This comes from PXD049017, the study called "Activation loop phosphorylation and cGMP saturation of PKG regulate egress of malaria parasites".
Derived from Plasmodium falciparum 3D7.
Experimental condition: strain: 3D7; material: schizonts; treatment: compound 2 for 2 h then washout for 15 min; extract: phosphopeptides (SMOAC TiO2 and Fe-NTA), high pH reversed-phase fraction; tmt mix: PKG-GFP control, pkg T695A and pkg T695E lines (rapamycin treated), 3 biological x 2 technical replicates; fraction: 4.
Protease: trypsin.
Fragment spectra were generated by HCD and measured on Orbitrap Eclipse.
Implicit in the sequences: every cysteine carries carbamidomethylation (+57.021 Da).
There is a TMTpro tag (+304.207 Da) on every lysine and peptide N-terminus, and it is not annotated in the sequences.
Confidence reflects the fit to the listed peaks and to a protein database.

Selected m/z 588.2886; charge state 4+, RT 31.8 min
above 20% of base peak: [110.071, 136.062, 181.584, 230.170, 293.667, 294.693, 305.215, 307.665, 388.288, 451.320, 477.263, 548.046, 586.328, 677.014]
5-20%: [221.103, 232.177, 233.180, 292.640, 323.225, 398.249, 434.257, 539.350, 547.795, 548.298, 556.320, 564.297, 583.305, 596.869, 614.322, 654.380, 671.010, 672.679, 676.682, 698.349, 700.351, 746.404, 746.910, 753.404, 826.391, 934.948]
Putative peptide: GDHM[Oxidation]S[Phospho]DDKGDHK
ID confidence: confident, 99%
Modifications: oxidation on M4 and phosphorylation on S5; Chemical formula: C76[13C]21H156N21[15N]6O35PS; Calculated mass: 2349.1242 Da; Error: +0.5 ppm; Share of listed intensity explained: 49%; From protein: Tetratricopeptide repeat protein, putative (PF3D7_0720900, A0A143ZWF7); Protein's organism: Plasmodium falciparum; Order not shown by the fragments: G1-D2, M4-D6, K8-D10
Fragment matches: {"y1": 451.32, "immonium H": 110.07, "b2": 477.26, "tag ion": 305.22, "a3": 586.33, "y2(2+)": 294.69, "b3(2+)": 307.67, "b3": 614.32, "y5(3+)": 398.25, "y8-H3PO4(2+) 13C": 746.91, "y5(2+)": 596.87, "y6(2+)": 654.38, "y8-H3PO4(2+)": 746.40}